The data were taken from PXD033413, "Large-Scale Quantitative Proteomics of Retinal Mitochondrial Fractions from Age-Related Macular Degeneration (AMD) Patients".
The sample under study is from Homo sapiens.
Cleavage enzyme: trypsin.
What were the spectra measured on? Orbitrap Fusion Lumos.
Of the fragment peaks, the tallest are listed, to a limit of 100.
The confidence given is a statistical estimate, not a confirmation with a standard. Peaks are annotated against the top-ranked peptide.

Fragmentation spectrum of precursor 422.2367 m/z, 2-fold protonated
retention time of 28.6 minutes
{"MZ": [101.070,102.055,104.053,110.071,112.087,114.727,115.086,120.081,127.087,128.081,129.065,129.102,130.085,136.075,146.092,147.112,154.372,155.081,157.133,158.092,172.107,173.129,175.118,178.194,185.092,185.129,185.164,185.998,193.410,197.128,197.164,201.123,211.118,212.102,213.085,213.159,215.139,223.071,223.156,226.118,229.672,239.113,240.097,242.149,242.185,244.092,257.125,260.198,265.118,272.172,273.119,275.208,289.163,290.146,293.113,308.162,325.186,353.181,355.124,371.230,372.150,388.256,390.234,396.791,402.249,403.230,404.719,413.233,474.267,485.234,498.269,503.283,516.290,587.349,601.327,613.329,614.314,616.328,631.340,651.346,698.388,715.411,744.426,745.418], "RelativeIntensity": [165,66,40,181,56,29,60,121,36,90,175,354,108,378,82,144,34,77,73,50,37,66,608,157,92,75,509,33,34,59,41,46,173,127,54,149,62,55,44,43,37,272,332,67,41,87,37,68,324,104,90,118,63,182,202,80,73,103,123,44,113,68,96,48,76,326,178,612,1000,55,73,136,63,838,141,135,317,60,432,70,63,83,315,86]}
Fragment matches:
- 175.118: y1
- 290.146: y2
- 403.230: y3
- 474.267: y4
- 587.349: y5
- 715.411: y6
- 257.125: b2
- 158.092: y1-NH3
- 273.119: y2-NH3
- 698.388: y6-NH3
- 239.113: b2-H2O
- 240.097: b2-NH3
- 353.181: b3-NH3
- 651.346: b6-H2O
- 101.070: a1
- 413.233: parent-H2O 2+
- 112.087: immonium R-NH3
Best match: QQIALDR
Chance of being right: 99%
Calculated mass: 842.4610 Da
Bonds covered: 6 of 6
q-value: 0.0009
Protein's organism: Homo sapiens
Measured neutral mass: 842.459 Da
Residues whose order the peaks leave open: none